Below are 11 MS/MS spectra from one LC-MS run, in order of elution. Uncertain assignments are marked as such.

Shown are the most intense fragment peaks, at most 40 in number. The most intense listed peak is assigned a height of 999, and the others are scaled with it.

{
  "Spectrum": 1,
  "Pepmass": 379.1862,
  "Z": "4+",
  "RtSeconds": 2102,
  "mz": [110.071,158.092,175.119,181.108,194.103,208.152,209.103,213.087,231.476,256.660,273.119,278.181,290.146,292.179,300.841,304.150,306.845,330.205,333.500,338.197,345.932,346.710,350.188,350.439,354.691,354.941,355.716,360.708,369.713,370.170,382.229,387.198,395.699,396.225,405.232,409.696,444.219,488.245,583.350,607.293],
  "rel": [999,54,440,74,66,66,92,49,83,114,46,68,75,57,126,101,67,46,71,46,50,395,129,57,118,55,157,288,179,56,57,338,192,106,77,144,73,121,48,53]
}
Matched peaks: 110.071 immonium H; 175.119 y1; 387.198 y3; 360.708 b5-98^2; 409.696 b5^2; 488.245 y4; 354.691 p-98^4; 256.660 b3-98^2; 396.225 b6-98^2; 304.150 y5-18^2; 209.103 int. AH; 290.146 y2; 181.108 int. AH-28; 194.103 y3^2; 292.179 b4-98^2; 370.170 y3-17; 354.941 p-98^4+i; 158.092 y1-17; 607.293 y5-18; 213.087 int. PD; 583.350 b4-98; 273.119 y2-17
Plausible peptides:
1) (+229.16)-RGS(+79.97)AHAHTPDR (firm)
Monoisotopic mass: 1512.7150 Da
Precursor mass error: +0.5 ppm

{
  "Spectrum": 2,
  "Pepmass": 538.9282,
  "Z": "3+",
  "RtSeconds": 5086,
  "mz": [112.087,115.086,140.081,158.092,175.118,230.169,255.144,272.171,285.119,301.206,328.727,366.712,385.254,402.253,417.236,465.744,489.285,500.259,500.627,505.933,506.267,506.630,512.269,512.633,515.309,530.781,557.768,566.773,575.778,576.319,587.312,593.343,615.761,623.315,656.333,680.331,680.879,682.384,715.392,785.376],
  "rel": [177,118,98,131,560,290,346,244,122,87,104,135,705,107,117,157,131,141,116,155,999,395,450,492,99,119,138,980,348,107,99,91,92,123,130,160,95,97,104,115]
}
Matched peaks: 506.267 p-98^3; 566.773 b9-98^2; 385.254 y3; 175.118 y1; 255.144 y2-17; 230.169 intact tag; 272.171 y2; 112.087 immonium R-17; 465.744 b7-98^2; 366.712 b5^2; 489.285 b3; 158.092 y1-17; 656.333 y6-98; 623.315 b10-98^2; 785.376 y7-98; 576.319 b4; 402.253 b2; 715.392 b5-17; 587.312 y5; 615.761 b9^2; 301.206 b1
Plausible peptides:
1) (+229.16)-ATSSRES(+79.97)SDLPR (firm)
Monoisotopic mass: 1613.7613 Da
Precursor mass error: +0.9 ppm

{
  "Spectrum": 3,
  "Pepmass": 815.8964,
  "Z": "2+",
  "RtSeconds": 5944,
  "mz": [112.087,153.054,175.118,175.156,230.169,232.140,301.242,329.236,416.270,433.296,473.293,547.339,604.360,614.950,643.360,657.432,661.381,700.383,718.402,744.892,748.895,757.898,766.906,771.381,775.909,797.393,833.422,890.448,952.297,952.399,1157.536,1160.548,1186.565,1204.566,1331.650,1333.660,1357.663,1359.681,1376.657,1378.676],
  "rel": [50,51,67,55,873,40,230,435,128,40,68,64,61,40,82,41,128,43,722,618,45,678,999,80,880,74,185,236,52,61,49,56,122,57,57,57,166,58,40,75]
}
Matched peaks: 766.906 p-98^2; 230.169 intact tag; 718.402 y7; 329.236 b1; 890.448 y9; 301.242 a1; 833.422 y8; 416.270 b2; 661.381 y6; 643.360 b5-98; 473.293 b3; 547.339 y4; 952.399 b8-18; 604.360 y5; 1204.566 y13-98; 1157.536 b13-98; 700.383 b6-98; 433.296 y2
Plausible peptides:
1) (+229.16)-VSGT(+79.97)SGDGGGGGGK(+229.16) (tentative)
2) (+229.16)-VSGTS(+79.97)GDGGGGGGK(+229.16) (tentative)

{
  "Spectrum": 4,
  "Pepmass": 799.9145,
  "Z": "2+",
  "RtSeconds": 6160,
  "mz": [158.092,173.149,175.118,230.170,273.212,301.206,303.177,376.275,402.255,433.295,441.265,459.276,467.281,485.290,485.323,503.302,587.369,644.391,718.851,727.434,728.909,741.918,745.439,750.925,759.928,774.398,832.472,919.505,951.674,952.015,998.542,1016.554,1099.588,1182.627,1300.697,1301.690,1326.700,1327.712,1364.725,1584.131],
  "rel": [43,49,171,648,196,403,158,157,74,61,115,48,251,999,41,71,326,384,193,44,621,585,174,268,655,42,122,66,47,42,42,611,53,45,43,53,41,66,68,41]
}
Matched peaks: 485.290 b3-98; 230.170 intact tag; 1016.554 y9; 301.206 b1; 644.391 y5; 587.369 y4; 750.925 p-98^2; 273.212 a1; 745.439 y6; 376.275 y1; 832.472 y7; 402.255 b2; 919.505 y8; 433.295 y2; 1099.588 y10-98; 727.434 y6-18; 998.542 y9-18
Plausible peptides:
1) (+229.16)-ATT(+79.97)PSSTGPGGK(+229.16) (firm)
Monoisotopic mass: 1597.8118 Da
Precursor mass error: +1.6 ppm

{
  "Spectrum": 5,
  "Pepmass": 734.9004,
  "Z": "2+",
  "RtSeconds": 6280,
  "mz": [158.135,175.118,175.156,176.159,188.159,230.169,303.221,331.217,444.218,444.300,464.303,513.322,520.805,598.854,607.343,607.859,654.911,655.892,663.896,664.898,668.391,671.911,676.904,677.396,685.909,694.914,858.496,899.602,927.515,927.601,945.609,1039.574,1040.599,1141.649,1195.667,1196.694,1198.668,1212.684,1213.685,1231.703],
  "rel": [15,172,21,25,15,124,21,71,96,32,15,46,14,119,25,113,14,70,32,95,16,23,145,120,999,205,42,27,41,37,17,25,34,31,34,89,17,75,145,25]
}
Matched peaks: 685.909 p-98^2; 175.118 y1; 230.169 intact tag; 598.854 b8-98^2; 444.218 y4; 1196.694 b8-98; 331.217 b1; 513.322 b3-98; 858.496 y6; 927.515 y7-98; 927.601 b5-98; 1040.599 y8-98; 444.300 b2; 303.221 a1; 464.303 b5-98^2; 520.805 y8-98^2
Plausible peptides:
1) (+229.16)-TLS(+79.97)GK(+229.16)PGDR (firm)
Monoisotopic mass: 1467.7852 Da
Precursor mass error: +0.7 ppm

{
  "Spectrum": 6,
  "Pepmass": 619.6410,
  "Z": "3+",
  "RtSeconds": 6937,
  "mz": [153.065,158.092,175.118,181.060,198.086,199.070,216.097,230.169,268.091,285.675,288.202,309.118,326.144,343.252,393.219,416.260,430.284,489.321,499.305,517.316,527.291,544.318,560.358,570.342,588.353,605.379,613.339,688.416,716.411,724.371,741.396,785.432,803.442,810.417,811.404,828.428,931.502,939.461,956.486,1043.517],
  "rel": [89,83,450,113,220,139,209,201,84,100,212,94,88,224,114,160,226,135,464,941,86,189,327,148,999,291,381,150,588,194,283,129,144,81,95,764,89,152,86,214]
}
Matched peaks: 588.353 b4; 517.316 b3; 828.428 y7-98; 716.411 b5; 499.305 b3-18; 175.118 y1; 613.339 y5-98; 560.358 a4; 741.396 y6-98; 430.284 b2; 343.252 b1; 198.086 int. QS-18; 1043.517 y9-98; 288.202 y2; 216.097 int. QS; 230.169 intact tag; 544.318 y4; 416.260 y3; 688.416 a5; 570.342 b4-18; 803.442 b6; 489.321 a3; 785.432 b6-18; 931.502 b7; 527.291 y4-17; 956.486 y8-98; 158.092 y1-17
Plausible peptides:
1) (+229.16)-LSSAQSQSQS(+79.97)QQLR (firm)
Monoisotopic mass: 1855.8992 Da
Precursor mass error: +1.1 ppm

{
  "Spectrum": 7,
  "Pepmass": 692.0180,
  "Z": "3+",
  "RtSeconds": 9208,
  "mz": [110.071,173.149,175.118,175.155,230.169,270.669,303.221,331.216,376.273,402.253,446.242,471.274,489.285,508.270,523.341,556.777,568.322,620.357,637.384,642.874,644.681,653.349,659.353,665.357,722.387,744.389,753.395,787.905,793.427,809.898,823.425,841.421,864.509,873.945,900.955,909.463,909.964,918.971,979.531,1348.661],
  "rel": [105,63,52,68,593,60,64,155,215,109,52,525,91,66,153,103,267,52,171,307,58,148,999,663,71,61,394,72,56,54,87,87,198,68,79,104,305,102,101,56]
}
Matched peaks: 659.353 p-98^3; 230.169 intact tag; 471.274 b3-98; 753.395 y12^2; 568.322 y8^2; 376.273 y1; 864.509 y6; 637.384 y3; 331.216 b1; 523.341 y2; 402.253 b2; 556.777 b9-98^2; 979.531 y7; 841.421 b7-98; 823.425 y14-98^2; 787.905 y13-98^2; 303.221 a1; 744.389 y12-18^2; 620.357 y3-17
Plausible peptides:
1) (+229.16)-TAS(+79.97)PTGDRDGGLNFK(+229.16) (fair)
2) (+229.16)-TASPT(+79.97)GDRDGGLNFK(+229.16) (speculative)

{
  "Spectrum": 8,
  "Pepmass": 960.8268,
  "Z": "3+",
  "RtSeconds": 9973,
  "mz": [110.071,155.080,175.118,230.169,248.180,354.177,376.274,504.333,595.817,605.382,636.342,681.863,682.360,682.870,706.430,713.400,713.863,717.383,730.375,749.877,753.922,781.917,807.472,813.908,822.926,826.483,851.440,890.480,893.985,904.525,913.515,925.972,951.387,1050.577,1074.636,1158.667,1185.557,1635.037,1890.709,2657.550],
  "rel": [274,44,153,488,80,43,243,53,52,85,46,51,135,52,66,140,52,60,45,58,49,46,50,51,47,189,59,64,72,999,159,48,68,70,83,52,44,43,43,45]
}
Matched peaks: 904.525 y6; 230.169 intact tag; 110.071 immonium H; 376.274 y1; 826.483 b6-64; 913.515 b7-64; 713.400 b5-64; 605.382 y3; 1074.636 y8; 1050.577 b8-64; 706.430 y4; 890.480 b6; 504.333 y2; 713.863 b12^2; 807.472 y5; 155.080 int. GP; 354.177 int. PGAQ
Plausible peptides:
1) (+229.16)-M(+15.99)GETILSHTGPGAQT(+79.97)GIPTTTQK(+229.16) (fair)
2) (+229.16)-M(+15.99)GETILS(+79.97)HTGPGAQTGIPTTTQK(+229.16) (speculative)
3) (+229.16)-M(+15.99)GETILSHT(+79.97)GPGAQTGIPTTTQK(+229.16) (speculative)

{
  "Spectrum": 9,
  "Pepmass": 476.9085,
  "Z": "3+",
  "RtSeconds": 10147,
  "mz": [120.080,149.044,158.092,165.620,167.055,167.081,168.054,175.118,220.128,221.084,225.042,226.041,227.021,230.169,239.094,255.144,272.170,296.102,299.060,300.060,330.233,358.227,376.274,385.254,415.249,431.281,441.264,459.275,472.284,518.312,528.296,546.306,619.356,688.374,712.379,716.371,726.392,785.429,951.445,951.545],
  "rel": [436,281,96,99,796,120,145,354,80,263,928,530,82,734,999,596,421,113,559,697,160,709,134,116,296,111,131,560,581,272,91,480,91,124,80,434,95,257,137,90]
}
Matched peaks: 230.169 intact tag; 358.227 b1; 255.144 y2-17; 472.284 y4; 459.275 b2; 546.306 b3; 120.080 immonium F; 272.170 y2; 175.118 y1; 518.312 a3; 785.429 y7-98; 330.233 a1; 441.264 b2-18; 688.374 y6-98; 385.254 y3; 431.281 a2; 158.092 y1-17; 528.296 b3-18; 619.356 y5; 712.379 b5-98
Plausible peptides:
1) (+229.16)-QTSPS(+79.97)FSLPR (good)
Monoisotopic mass: 1427.7013 Da
Precursor mass error: +1.7 ppm

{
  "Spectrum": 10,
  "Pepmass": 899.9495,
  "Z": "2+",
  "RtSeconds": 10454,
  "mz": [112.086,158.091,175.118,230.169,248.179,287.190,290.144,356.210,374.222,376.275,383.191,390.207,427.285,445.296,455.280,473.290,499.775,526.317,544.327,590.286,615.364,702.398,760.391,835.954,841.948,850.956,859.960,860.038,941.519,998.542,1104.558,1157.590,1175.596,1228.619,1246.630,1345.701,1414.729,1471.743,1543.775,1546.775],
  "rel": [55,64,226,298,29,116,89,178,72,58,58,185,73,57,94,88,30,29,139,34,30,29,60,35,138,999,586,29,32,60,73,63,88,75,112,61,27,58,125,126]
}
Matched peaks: 850.956 p-98^2; 230.169 intact tag; 175.118 y1; 390.207 y4; 356.210 b2-18; 544.327 b4; 287.190 b1; 455.280 b3-18; 473.290 b3; 1228.619 y14-98; 374.222 b2; 158.091 y1-17; 1157.590 y13-98; 760.391 y8; 998.542 b10-98; 445.296 a3; 112.086 immonium R-17; 590.286 y6; 941.519 b9-98; 615.364 b5; 526.317 b4-18; 702.398 b6; 1414.729 y16-98
Plausible peptides:
1) (+229.16)-GSVAASGLS(+79.97)GIAEGSAR (good)
2) (+229.16)-GSVAAS(+79.97)GLSGIAEGSAR (speculative)
3) (+229.16)-GS(+79.97)VAASGLSGIAEGSAR (speculative)
Monoisotopic mass: 1797.8825 Da
Precursor mass error: +1.1 ppm

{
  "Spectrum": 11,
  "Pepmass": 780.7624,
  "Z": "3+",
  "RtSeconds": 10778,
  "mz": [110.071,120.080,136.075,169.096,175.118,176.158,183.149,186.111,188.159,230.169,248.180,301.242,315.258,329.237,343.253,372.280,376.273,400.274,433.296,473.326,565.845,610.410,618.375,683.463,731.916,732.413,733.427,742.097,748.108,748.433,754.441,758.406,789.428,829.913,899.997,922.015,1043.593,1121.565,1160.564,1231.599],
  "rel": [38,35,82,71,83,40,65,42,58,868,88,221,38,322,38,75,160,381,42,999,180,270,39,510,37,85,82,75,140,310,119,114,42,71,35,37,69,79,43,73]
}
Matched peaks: 473.326 y2; 230.169 intact tag; 683.463 y4; 400.274 b2; 329.237 b1; 610.410 b4; 301.242 a1; 565.845 b9-98^2; 376.273 y1; 372.280 a2; 169.096 int. AP; 922.015 y16-98^2
Plausible peptides:
1) (+229.16)-VAPLPPRTS(+79.97)GAGEDPLPK(+229.16) (fair)
2) (+229.16)-VAPLPPRT(+79.97)SGAGEDPLPK(+229.16) (speculative)

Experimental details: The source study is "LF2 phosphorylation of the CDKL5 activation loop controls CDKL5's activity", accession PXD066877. The sample comes from Chlamydomonas reinhardtii. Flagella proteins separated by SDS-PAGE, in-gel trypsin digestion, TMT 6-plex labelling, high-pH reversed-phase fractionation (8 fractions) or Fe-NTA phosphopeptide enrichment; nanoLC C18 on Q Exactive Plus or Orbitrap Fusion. Conditions of this sample: method: TMT 6-plex, Q Exactive Plus. The proteins underwent trypsin digestion. Spectra were acquired by HCD fragmentation.